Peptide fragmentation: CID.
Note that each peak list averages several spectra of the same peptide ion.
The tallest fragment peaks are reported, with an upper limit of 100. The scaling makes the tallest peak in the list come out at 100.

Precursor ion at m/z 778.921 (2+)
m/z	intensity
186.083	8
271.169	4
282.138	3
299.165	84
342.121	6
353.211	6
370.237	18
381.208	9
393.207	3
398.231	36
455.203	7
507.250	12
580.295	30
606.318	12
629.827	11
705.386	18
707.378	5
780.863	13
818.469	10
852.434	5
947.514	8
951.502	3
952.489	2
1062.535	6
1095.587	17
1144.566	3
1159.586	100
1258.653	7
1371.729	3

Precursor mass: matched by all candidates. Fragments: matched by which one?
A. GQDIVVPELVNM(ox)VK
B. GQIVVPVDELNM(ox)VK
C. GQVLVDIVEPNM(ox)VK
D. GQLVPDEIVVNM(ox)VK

Final answer: D, GQLVPDEIVVNM(ox)VK. A count of matched b and y ions gives 6 for A, 10 for B, 7 for C and 17 for D.

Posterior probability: 0.99
Matched peaks:
186.083	b2
271.169	a3
282.138	b3-NH3
299.165	b3
342.121	internal PDE
370.237	a4
381.208	b4-NH3
393.207	y3
398.231	b4
455.203	internal PDEI
507.250	y4
580.295	y10(2+)
606.318	y5
629.827	y11(2+)
705.386	y6
818.469	y7
852.434	b8
947.514	y8
951.502	b9
1062.535	y9
1095.587	y10-CH4SO
1159.586	y10
1258.653	y11
1371.729	y12